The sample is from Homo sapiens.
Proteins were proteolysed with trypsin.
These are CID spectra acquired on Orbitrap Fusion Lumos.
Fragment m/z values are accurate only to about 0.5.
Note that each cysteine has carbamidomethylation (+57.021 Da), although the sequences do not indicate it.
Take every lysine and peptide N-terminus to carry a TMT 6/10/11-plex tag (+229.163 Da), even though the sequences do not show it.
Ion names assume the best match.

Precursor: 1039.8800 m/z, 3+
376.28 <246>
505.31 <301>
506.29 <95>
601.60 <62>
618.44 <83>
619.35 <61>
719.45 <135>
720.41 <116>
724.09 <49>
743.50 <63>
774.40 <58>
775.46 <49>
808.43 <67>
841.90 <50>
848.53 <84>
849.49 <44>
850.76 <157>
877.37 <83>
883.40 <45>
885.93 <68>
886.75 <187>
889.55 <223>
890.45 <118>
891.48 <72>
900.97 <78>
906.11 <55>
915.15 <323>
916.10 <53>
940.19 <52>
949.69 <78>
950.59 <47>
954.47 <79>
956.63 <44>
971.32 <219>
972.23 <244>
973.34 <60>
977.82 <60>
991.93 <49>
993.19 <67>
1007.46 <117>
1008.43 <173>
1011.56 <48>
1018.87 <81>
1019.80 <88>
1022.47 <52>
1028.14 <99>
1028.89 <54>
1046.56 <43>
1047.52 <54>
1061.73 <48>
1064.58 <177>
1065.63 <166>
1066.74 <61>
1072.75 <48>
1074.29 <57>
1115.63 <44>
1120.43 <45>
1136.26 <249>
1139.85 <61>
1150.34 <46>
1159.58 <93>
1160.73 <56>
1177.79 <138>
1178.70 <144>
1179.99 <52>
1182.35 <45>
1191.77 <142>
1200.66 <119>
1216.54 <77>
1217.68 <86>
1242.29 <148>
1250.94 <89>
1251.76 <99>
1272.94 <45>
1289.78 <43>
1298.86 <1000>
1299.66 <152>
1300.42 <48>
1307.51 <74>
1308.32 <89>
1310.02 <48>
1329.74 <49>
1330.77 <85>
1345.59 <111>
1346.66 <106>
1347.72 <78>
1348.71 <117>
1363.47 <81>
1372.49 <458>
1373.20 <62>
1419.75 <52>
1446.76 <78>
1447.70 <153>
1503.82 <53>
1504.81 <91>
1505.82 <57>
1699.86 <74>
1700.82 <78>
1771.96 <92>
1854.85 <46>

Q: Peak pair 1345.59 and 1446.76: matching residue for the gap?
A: A difference of 101.17 is observed; it matches threonine (T), residue mass 101.05.

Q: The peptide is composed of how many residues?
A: It contains 25 residues.

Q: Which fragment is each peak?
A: 376.28 = y1 +K; 505.31 = y2 +E; 618.44 = y3 +L; 719.45 = y4 +T; 848.53 = y5 +E; 949.69 = y6 +T; 1064.58 = y7 +D; 1177.79 = y8 +L; 774.40 = b5; 889.55 = b6 +D; 1216.54 = b9 +PTE; 1345.59 = b10 +E; 1446.76 = b11 +T; 1503.82 = b12 +G; 1699.86 = b14 +PV; 850.76 = b14 2+; 885.93 = b15 2+ +A; 971.32 = b17 2+ +GI; 1250.94 = b22 2+; 1046.56 = y7-H2O; 1047.52 = y7-NH3; 1159.58 = y8-H2O; 1329.74 = y10-H2O; 1330.77 = y10-NH3; 743.50 = b12-H2O 2+; 506.29 = y2 isotope; 849.49 = y5 isotope; 890.45 = b6 isotope; 950.59 = y6 isotope; 1346.66 = b10 isotope; 1700.82 = b14 isotope

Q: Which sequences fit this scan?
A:
* LASWSDPTEETGPVAGILDTETLEK, 99%

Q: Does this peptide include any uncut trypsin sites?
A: None present.

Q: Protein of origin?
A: Plectin (PLEC, Q15149), residues 4404 to 4428.